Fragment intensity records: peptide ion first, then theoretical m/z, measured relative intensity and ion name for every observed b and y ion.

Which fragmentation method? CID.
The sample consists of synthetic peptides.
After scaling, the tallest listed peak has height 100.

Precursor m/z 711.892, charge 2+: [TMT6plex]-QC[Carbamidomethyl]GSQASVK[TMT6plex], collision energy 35
317.210 3 y4++
358.229 71 b1
376.276 78 y1
381.240 7 y5++
475.344 29 y2
518.259 18 b2
533.282 5 y8++
562.376 75 y3
633.413 78 y4
662.313 30 b4
790.372 28 b5
848.504 9 y6
861.409 47 b6
905.525 42 y7
948.441 50 b7
1047.509 29 b8
1065.556 100 y8

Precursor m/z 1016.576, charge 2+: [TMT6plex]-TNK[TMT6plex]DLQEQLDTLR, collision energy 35
389.251 34 y3
445.261 2 b2
504.278 5 y4
579.848 2 b6++
617.362 3 y5
644.369 5 b7++
708.398 10 b8++
745.420 20 y6
764.940 9 b9++
794.449 6 y11++
802.519 9 b3
822.454 26 b10++
851.470 11 y12++
872.978 10 b11++
874.463 10 y7
917.546 100 b4
929.520 17 b12++
1002.521 4 y8
1030.630 4 b5
1115.605 74 y9
1158.688 8 b6
1230.632 8 y10
1287.731 19 b7
1415.789 6 b8
1528.874 5 b9
1587.890 2 y11
1643.901 34 b10
1701.933 3 y12
1744.948 1 b11
1858.032 7 b12

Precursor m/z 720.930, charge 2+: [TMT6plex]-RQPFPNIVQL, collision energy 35
386.271 4 b1
485.277 12 b6++
514.330 5 b2
541.819 32 b7++
586.356 4 y5
591.353 28 b8++
655.383 100 b9++
683.409 7 y6
758.451 11 b4
927.530 5 y8
969.547 4 b6
1055.588 2 y9
1082.631 7 b7
1181.699 12 b8

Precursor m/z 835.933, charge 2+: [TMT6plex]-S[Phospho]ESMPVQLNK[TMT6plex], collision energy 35
376.276 10 y1
397.169 5 b1
490.319 9 y2
526.211 4 b2
603.403 14 y3
613.243 3 b3
731.461 16 y4
744.284 13 b4
927.582 100 y6
940.405 9 b6
1058.623 15 y7
1068.463 6 b7
1145.655 15 y8
1181.547 5 b8
1274.698 11 y9
1295.590 4 b9

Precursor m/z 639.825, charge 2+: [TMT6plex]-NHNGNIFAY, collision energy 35
253.118 1 y2
383.693 13 b5++
400.187 4 y3
440.235 44 b6++
481.272 2 b2
513.770 60 b7++
549.288 100 b8++
595.315 2 b3
684.335 1 y6
766.379 3 b5
879.463 16 b6
1026.532 1 b7

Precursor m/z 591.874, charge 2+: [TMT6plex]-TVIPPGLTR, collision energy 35
175.119 5 y1
276.167 1 y2
331.218 20 b1
389.251 1 y3
430.286 43 b2
446.272 2 y4
543.325 100 y5
640.423 82 b4
753.462 30 y7
794.497 8 b6
852.530 33 y8
907.581 12 b7
1008.629 10 b8

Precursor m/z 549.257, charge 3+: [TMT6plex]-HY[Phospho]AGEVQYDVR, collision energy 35
175.119 6 y1
274.187 48 y2
305.633 6 b2++
340.672 2 y5++
341.152 10 b3++
367.229 6 b1
369.662 6 b4++
389.214 7 y3
390.206 8 y6++
434.184 42 b5++
454.727 2 y7++
483.718 47 b6++
518.757 13 y9++
552.278 1 y4
610.259 4 b2
629.279 8 b8++
640.271 1 y10++
680.336 32 y5
681.296 14 b3
686.792 100 b9++
736.326 7 b10++
738.317 4 b4
779.405 10 y6
867.360 15 b5
908.447 2 y7
965.469 4 y8
966.428 8 b6

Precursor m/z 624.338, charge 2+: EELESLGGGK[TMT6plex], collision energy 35
259.092 2 b2
372.177 4 b3
376.276 12 y1
433.297 16 y2
438.753 2 y7++
490.319 32 y3
495.295 11 y8++
501.219 6 b4
547.340 100 y4
559.816 3 y9++
588.251 8 b5
660.424 16 y5
701.335 24 b6
747.456 23 y6
758.357 11 b7
815.378 5 b8
872.400 3 b9
876.499 6 y7
989.583 1 y8

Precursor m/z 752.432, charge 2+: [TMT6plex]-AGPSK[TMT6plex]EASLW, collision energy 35
301.207 9 b1
358.229 5 b2
450.289 5 b5++
514.811 30 b6++
542.314 2 b4
550.329 27 b7++
593.845 100 b8++
602.332 3 y9++
650.387 95 b9++
899.571 3 b5
962.551 3 y6
1028.614 2 b6
1049.583 2 y7
1099.651 2 b7
1146.636 8 y8
1186.683 3 b8
1203.657 17 y9
1299.767 1 b9

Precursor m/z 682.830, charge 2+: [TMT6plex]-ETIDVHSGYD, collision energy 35
297.108 5 y2
359.213 8 b1
441.162 16 y4
460.260 8 b2
462.753 29 b6++
506.269 52 b7++
534.780 47 b8++
573.345 10 b3
578.221 24 y5
616.311 100 b9++
677.289 21 y6
688.371 79 b4
787.440 52 b5
792.316 3 y7
905.400 1 y8
924.499 31 b6
1006.448 2 y9
1011.531 1 b7

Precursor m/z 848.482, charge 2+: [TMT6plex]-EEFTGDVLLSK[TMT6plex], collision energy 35
359.213 29 b1
376.276 32 y1
463.308 63 y2
488.255 45 b2
576.392 44 y3
635.324 26 b3
669.379 2 y10++
689.476 35 y4
736.371 22 b4
788.544 100 y5
793.393 15 b5
903.571 5 y6
908.420 100 b6
960.593 21 y7
1007.488 23 b7
1061.640 19 y8
1120.572 26 b8
1208.709 15 y9
1233.656 14 b9
1320.688 12 b10
1337.751 8 y10

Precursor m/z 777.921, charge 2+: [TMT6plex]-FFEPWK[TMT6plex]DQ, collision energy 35
377.239 10 b1
403.224 1 y4++
451.750 2 y5++
524.307 9 b2
589.806 4 y7++
619.361 6 y3
647.373 18 b6++
653.350 41 b3
704.887 100 b7++
750.402 10 b4
805.441 2 y4
902.493 44 y5
936.482 3 b5
1031.536 5 y6
1178.604 12 y7

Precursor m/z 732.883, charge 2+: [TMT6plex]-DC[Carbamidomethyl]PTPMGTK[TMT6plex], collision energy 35
345.197 59 b1
376.276 35 y1
381.723 1 y5++
432.247 2 y6++
477.323 51 y2
505.228 64 b2
534.345 34 y3
560.788 4 y8++
602.281 9 b3
665.385 8 y4
703.328 58 b4
762.438 100 y5
800.381 1 b5
863.486 12 y6
931.422 24 b6
960.539 100 y7
988.443 10 b7
1089.491 12 b8
1120.569 62 y8

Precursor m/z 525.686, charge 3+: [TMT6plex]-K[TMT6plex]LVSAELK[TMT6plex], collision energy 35
188.642 2 y1++
294.218 26 b1++
350.760 65 b2++
376.276 32 y1
400.294 100 b3++
438.274 1 y6++
443.810 52 b4++
479.328 29 b5++
489.360 37 y2
494.816 1 y7++
543.850 52 b6++
587.428 5 b1
600.392 24 b7++
618.402 22 y3
689.440 20 y4
700.512 13 b2
776.472 65 y5
799.581 3 b3
875.540 11 y6
957.650 1 b5
988.624 5 y7
1086.692 5 b6
1199.776 2 b7